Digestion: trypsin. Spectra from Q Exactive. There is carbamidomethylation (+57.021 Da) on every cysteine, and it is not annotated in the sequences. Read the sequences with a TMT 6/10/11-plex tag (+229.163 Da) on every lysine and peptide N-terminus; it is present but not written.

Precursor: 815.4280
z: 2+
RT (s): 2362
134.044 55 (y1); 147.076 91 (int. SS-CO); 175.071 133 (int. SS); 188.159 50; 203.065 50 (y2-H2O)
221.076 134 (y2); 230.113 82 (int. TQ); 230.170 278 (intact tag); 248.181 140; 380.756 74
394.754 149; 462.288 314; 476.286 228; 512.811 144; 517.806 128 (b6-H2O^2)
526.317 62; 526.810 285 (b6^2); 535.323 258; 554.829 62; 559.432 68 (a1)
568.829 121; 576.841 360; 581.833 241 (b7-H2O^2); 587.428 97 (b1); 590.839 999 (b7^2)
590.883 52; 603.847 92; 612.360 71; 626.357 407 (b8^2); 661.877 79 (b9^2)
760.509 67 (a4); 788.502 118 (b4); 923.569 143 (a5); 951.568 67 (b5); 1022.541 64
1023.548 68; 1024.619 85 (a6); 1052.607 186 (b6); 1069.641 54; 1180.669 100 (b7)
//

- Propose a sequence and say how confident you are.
    KGGSYTQAASSD | 0.99

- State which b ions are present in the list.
  b1, b4, b5, b6, b7, b8 and b9.

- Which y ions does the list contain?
  y1 and y2.